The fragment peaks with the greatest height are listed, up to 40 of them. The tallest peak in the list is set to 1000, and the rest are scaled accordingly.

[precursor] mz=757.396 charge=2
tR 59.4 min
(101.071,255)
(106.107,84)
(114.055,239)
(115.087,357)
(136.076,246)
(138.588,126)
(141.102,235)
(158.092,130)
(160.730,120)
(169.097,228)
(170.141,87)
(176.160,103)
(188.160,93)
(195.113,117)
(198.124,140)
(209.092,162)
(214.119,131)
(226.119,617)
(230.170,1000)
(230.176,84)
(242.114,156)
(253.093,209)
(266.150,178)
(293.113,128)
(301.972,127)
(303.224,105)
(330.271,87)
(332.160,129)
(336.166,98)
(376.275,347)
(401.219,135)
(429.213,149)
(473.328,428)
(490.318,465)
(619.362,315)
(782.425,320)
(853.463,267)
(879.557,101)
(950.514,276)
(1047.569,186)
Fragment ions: y1 (376.275), y2 (490.318), y3 (619.362), y4 (782.425), y5 (853.463), y6 (950.514), y7 (1047.569), b1 (114.055), b2 (242.114), a2 (214.119), internal-PPA (266.150), internal-PAY (332.160), internal-PPAY (429.213), imm Q (101.071), imm Y (136.076), tag ion (230.170)
Peptide: [+42.0106]-AQPQPPAYENK[+229.1629] [0.99]
Chemical formula: C65[13C]4H105N16[15N]O21
Calculated monoisotopic mass: 1512.7775 Da
Intensity explained: 53%
Backbone bonds with an ion: 9 of 10
Protein's organism: Drosophila melanogaster
Order taken from the database: P3-Q4

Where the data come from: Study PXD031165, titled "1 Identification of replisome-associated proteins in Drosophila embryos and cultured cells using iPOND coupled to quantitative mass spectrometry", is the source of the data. The origin of the sample is Drosophila melanogaster. Sample details: material: whole embryos; time: 3-5 h after egg laying (post-MZT); extract: iPOND streptavidin pull-down of EdU-labelled nascent chromatin; multiplexed conditions: EdU pulse and thymidine chase replicates. Cleavage enzyme: trypsin. Peptides were fragmented with HCD.